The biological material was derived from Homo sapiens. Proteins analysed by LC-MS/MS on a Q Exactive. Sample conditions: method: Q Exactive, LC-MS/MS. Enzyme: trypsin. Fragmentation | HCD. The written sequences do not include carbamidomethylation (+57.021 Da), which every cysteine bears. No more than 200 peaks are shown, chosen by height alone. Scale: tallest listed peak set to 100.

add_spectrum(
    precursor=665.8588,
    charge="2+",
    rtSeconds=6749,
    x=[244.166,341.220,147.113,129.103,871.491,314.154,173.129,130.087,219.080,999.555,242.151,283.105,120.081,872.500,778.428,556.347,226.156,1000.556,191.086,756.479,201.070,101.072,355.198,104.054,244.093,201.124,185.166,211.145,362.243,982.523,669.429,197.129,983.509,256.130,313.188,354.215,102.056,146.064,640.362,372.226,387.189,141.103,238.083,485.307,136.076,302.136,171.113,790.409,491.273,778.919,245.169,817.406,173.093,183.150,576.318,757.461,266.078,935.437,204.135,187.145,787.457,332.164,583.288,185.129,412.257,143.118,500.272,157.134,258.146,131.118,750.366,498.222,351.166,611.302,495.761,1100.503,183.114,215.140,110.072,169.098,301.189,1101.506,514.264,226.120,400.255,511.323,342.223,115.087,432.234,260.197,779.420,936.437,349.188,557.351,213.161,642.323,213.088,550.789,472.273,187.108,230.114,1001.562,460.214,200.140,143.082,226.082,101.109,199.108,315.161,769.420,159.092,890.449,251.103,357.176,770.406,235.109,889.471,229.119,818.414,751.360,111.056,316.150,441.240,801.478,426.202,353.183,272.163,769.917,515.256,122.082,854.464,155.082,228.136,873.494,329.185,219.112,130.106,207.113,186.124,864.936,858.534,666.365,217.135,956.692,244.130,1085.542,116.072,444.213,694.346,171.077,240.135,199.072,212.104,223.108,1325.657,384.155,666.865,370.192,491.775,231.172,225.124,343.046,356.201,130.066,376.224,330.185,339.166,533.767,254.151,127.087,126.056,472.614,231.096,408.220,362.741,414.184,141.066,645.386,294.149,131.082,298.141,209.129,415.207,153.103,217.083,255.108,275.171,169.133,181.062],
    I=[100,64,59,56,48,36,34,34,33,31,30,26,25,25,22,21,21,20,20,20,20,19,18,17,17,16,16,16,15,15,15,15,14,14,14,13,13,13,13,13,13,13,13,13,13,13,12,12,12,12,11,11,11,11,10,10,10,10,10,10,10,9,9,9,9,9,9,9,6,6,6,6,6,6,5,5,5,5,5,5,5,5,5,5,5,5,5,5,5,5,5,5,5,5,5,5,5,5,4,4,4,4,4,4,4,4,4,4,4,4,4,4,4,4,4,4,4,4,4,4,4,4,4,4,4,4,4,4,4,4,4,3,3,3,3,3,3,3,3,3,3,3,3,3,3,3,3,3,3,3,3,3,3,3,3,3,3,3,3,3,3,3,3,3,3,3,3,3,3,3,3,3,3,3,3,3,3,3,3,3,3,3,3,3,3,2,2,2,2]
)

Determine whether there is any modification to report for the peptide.
None to report.

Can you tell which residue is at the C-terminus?
K, lysine.

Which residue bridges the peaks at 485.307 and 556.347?
The distance between the peaks is 71.040, which fits the residue mass of alanine (A), 71.037.

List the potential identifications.
- MSIQDSLALQPK, 0.99

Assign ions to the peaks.
101.072 is Imm-Q, 101.109 is Imm-K, 104.054 is Imm-M, 129.103 is y1-18, 130.087 is y1-17, 130.106 is y1-18 13C, 147.113 is y1, 191.086 is a2, 201.070 is b2-18, 219.080 is b2, 226.156 is y2-18, 244.166 is y2, 245.169 is y2 13C, 254.151 is SLA-18 internal, 272.163 is SLA internal, 298.141 is DSL-18 internal, 313.188 is ALQ internal, 314.154 is b3-18, 316.150 is DSL internal, 329.185 is SIQ internal, 332.164 is b3, 354.215 is y3-18, 355.198 is y3-17, 356.201 is y3-17 13C, 357.176 is IQD internal, 372.226 is y3, 387.189 is DSLA internal, 444.213 is SIQD internal, 485.307 is y4, 491.273 is y9-18(2+), 491.775 is y9-18(2+) 13C, 500.272 is y9(2+), 556.347 is y5, 557.351 is y5 13C, 669.429 is y6, 854.464 is y8-17, 871.491 is y8, 872.500 is y8 13C, 982.523 is y9-17, 999.555 is y9, 1000.556 is y9 13C, 1001.562 is y9 13C2

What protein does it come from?
Pleckstrin homology-like domain family B member 2 (PHLDB2, Q86SQ0), residues 211 to 222.

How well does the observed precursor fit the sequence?
m/z calculated: 665.8554. Resulting error: +5.1 ppm.

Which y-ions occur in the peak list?
y1, y2, y3, y4, y5, y6, y8 and y9.